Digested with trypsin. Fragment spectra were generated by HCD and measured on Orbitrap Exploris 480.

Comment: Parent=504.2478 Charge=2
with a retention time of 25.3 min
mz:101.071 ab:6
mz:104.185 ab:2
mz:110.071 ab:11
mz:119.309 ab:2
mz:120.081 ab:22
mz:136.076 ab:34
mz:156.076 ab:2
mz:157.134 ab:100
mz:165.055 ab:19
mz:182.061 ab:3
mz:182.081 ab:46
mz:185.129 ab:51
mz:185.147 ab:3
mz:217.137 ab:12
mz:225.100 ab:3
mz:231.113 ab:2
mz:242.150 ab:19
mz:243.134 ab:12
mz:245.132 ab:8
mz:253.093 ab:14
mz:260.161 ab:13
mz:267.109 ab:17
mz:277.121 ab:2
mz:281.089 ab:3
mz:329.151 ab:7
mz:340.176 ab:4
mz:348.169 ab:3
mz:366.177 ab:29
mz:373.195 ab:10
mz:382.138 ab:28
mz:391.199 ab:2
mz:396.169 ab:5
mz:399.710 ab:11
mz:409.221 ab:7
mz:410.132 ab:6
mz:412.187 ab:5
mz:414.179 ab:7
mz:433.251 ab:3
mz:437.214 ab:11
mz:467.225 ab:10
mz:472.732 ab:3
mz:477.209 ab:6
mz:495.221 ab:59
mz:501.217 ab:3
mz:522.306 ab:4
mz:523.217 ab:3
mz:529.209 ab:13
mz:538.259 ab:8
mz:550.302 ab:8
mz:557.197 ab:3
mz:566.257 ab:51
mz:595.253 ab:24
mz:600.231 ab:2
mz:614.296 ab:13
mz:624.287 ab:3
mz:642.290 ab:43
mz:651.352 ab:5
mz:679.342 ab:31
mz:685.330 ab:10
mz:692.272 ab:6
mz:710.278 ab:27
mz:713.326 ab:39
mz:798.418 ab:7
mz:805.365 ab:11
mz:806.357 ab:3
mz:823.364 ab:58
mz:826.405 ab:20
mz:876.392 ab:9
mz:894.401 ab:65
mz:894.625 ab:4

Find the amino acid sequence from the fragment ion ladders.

The precursor, m/z 504.2478 with charge state 2+, has neutral mass 1006.481 Da.

From a start of water plus a proton (19.018), the y ions read from the C-terminal end:
y1 182.081: +163.063 = Y
y2 329.151: +147.070 = F
y4 595.253: +266.102 = possibly E + H
y5 710.278: +115.025 = D
y6 823.364: +113.086 = L/I
y7 894.401: +71.037 = A
Mass difference, last y ion to MH+: 113.09 = L/I

Reading the b ions from the N-terminus, with a proton (1.007) as the start:
b2 185.129: +184.122 = possibly A + L/I
b(n) 550.302: +365.173 = an unread stretch
b(n) 679.342: +129.040 = E
b(n) 826.405: +147.063 = F
Mass difference, last b ion to MH+ minus H2O: 163.07 = Y

Given the precursor mass, the b ion at 550.302 and the y ion at 595.253 break bonds that are 137.06 apart: H

The matched peptide is LAIDHEFY, calculated mass 1006.476 Da. The ladders do not distinguish L from I.

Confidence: very strong
What each peak is: 110.071 [H immonium], 120.081 [F immonium], 136.076 [Y immonium], 157.134 [a2+], 182.081 [y1+], 185.129 [b2+], 225.100 [internal DH-CO], 253.093 [internal DH], 267.109 [internal HE], 277.121 [internal EF], 329.151 [y2+], 340.176 [b6++], 366.177 [internal IDH], 382.138 [internal DHE], 396.169 [internal HEF-H2O], 412.187 [y6++], 414.179 [internal HEF], 437.214 [internal AIDH], 495.221 [internal IDHE], 522.306 [a5+], 529.209 [internal DHEF], 550.302 [b5+], 595.253 [y4+], 651.352 [a6+], 679.342 [b6+], 692.272 [y5-H2O+], 710.278 [y5+], 798.418 [a7+], 823.364 [y6+], 826.405 [b7+], 876.392 [y7-H2O+], 894.401 [y7+]